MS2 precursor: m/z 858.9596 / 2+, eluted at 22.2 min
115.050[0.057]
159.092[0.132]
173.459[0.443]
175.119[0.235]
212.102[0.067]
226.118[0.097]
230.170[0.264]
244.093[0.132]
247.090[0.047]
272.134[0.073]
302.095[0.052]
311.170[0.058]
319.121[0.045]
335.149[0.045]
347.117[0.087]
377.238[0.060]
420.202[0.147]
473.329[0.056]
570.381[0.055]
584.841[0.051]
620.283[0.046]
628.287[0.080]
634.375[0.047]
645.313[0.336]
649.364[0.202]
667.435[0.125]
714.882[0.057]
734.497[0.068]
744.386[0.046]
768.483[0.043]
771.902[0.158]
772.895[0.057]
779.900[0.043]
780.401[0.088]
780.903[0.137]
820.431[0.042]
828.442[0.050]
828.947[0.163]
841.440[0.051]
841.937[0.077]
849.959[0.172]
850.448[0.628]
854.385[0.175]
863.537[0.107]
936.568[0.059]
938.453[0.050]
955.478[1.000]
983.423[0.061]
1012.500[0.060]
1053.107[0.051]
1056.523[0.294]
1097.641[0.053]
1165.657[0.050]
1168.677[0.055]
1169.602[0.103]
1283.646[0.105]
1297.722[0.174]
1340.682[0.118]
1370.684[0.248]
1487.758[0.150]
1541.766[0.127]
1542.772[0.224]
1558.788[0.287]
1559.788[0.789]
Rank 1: [TMT6plex]-FK[TMT6plex]ESFAEMNR
Confidence: firm, 99%
Modifications: a TMT 6/10/11-plex tag on the N-terminus and a TMT 6/10/11-plex tag on K2; Formula: C71[13C]8H123N17[15N]2O21S; Monoisotopic mass: 1715.9071 Da; Precursor error: -1.4 ppm; Share of listed intensity explained: 31%; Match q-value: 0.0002; Source protein: Cytochrome c oxidase subunit 4 isoform 1, mitochondrial (COX4I1, P13073); Position in protein: 86-95; Protein's organism: Homo sapiens; Residues whose order the peaks leave open: S4-F5
Peaks accounted for: y1 (175.12), y3 (420.20), y5 (620.28), y7 (854.39), y8 (983.42), y9 (1340.68), b1 (377.24), b2 (734.50), b3 (863.54), b5 (1097.64), b6 (1168.68), b6++ (584.84), b7 (1297.72), b7++ (649.36), b8++ (714.88), b9++ (771.90), y2-NH3 (272.13), prec-H2O++ (849.96), prec-NH3++ (850.45), intact tag (230.17)

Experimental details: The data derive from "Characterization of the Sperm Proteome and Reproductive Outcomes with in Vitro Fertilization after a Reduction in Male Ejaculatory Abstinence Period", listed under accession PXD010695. The biological material was derived from Homo sapiens. Proteins were proteolysed with trypsin. Acquisition: HCD on Orbitrap Fusion.